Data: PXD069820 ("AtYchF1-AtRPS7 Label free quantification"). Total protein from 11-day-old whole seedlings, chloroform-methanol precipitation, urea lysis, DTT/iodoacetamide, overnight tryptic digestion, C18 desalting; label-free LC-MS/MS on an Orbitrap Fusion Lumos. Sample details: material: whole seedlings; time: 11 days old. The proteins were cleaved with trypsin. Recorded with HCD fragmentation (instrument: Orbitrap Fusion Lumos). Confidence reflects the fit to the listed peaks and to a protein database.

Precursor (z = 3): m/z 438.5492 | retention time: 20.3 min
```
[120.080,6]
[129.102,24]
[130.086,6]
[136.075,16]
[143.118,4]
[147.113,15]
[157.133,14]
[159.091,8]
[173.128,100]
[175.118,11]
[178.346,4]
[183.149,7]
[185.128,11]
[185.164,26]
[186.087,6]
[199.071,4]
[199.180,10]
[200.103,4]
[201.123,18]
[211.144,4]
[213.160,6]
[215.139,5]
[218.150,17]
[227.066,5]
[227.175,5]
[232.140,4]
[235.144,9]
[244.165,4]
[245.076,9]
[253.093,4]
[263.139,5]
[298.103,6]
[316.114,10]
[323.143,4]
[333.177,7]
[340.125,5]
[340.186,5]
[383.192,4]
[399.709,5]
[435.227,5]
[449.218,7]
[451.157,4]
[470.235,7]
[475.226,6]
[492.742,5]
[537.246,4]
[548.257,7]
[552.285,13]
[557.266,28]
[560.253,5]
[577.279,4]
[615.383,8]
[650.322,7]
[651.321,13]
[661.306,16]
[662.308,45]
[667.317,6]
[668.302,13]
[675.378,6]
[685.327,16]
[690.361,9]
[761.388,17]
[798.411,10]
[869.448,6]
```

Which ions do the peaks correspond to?
  129.102 y_1-H2O
  130.086 y_1-NH3
  147.113 y_1
  173.128 a_2
  201.123 b_2
  218.150 y_2
  298.103 EDA-H2O internal
  316.114 EDA internal
  333.177 y_3
  340.125 SHD internal
  399.709 y_7++
  435.227 y_8++
  470.235 y_4
  492.742 y_9++
  548.257 y_10-H2O++
  557.266 y_5
  667.317 y_6-H2O
  668.302 y_6-NH3
  685.327 y_6
  798.411 y_7
  869.448 y_8

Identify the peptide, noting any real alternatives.
SLEDALQSHDAK (0.99)

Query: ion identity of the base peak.
The peak at m/z 173.128 belongs to a_2, i.e. the first 2 residues (SL), charge 1+, minus CO.

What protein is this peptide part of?
WIT1/2 N-terminal helical bundle domain-containing protein (AXX17_At2g28560, A0A178VW20), residues 164 to 175 (other genes whose proteins hold it: 2).

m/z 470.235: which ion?
Ion y_4 is the peak at m/z 470.235: the last 4 residues (HDAK), charge 1+.

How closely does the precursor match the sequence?
Error in ppm: -0.1 (calculated m/z 438.5492).